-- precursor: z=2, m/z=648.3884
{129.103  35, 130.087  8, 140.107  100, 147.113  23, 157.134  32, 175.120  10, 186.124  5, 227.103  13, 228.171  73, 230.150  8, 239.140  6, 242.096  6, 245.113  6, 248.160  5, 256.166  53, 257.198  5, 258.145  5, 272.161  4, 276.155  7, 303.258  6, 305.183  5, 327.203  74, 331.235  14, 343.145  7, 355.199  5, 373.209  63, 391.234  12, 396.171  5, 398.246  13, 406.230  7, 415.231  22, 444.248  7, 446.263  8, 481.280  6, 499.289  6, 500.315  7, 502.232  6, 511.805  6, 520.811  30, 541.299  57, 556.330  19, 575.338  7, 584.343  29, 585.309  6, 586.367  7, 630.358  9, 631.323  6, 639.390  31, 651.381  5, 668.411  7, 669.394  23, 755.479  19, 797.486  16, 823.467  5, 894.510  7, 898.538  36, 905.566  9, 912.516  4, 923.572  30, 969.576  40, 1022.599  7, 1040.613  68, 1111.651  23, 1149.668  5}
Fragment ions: [(129.103, "y1-H2O"), (130.087, "y1-NH3"), (147.113, "y1"), (157.134, "a1"), (227.103, "internal-PE"), (228.171, "a2"), (230.150, "internal-TK"), (239.140, "b2-NH3"), (256.166, "b2"), (257.198, "internal-KK"), (258.145, "y2-H2O"), (276.155, "y2"), (327.203, "b3"), (355.199, "y3-H2O"), (373.209, "y3"), (398.246, "b4"), (444.248, "y4"), (481.280, "b5-H2O"), (499.289, "b5"), (511.805, "y10-H2O 2+"), (520.811, "y10 2+"), (541.299, "y5"), (556.330, "y11 2+"), (575.338, "b11 2+"), (639.390, "p-H2O 2+"), (651.381, "y6-H2O"), (669.394, "y6"), (755.479, "b7"), (797.486, "y7"), (898.538, "y8"), (905.566, "b9-H2O"), (923.572, "b9"), (969.576, "y9"), (1022.599, "y10-H2O"), (1040.613, "y10"), (1111.651, "y11"), (1149.668, "b11")]
Likeliest peptide: K(prop)AAATKKPAPEK
Reliability: 0.80
Could also be: (prop)-KAAATKKPAPEK [0.10]
Localization is not certain.
Neutral mass: 1294.762 Da

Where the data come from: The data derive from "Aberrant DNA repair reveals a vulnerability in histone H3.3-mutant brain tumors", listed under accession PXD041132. Sample origin: Homo sapiens. Sample details: strain: U2OS; material: cells (histone gel bands from total extract). Proteolysis: trypsin. Fragmentation: HCD; instrument: Q Exactive HF.